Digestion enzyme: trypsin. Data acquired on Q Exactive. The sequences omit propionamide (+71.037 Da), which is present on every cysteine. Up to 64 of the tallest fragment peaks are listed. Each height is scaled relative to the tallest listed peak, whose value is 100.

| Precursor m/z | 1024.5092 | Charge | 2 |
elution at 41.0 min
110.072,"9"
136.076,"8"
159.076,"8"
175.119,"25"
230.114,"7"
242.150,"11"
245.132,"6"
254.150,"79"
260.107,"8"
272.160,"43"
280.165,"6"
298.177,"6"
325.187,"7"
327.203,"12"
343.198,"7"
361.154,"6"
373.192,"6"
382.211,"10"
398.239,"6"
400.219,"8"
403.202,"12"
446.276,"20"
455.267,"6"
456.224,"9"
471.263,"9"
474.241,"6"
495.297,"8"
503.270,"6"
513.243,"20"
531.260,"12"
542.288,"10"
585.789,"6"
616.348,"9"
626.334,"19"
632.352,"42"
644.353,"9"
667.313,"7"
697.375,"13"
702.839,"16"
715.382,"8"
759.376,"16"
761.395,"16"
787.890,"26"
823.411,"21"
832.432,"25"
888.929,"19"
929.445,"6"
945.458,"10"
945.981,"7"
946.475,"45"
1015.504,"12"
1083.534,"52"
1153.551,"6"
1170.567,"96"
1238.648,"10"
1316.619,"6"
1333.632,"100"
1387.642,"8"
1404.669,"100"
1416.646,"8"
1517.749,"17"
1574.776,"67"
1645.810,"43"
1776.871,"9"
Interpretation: GTLMAGLAYSHNAEWGTIR - 50%; alternatively GTLMAGLAYSHNAEWGTLR - 50%
Mass alone cannot separate the I and L versions.
Neutral mass: 2047.004 Da
Fragment annotation for the first candidate: 110.072 -> H immonium, 136.076 -> Y immonium, 159.076 -> b2+, 175.119 -> y1+, 242.150 -> internal-AGL, 245.132 -> internal-LM, 254.150 -> b3-H2O+, 260.107 -> internal-MAG, 272.160 -> b3+, 373.192 -> internal-LMAG, 403.202 -> b4+, 446.276 -> y4+, 456.224 -> b5-H2O+, 474.241 -> b5+, 531.260 -> b6+, 585.789 -> y10++, 626.334 -> b7-H2O+, 632.352 -> y5+, 667.313 -> y11++, 697.375 -> b8-H2O+, 702.839 -> y12++, 715.382 -> b8+, 759.376 -> y13++, 761.395 -> y6+, 787.890 -> y14++, 823.411 -> y15++, 832.432 -> y7+, 888.929 -> y16++, 929.445 -> y8-NH3+, 946.475 -> y8+, 1015.504 -> precursor-H2O++, 1083.534 -> y9+, 1153.551 -> y10-NH3+, 1170.567 -> y10+, 1333.632 -> y11+, 1387.642 -> y12-NH3+, 1404.669 -> y12+, 1517.749 -> y13+, 1574.776 -> y14+, 1645.810 -> y15+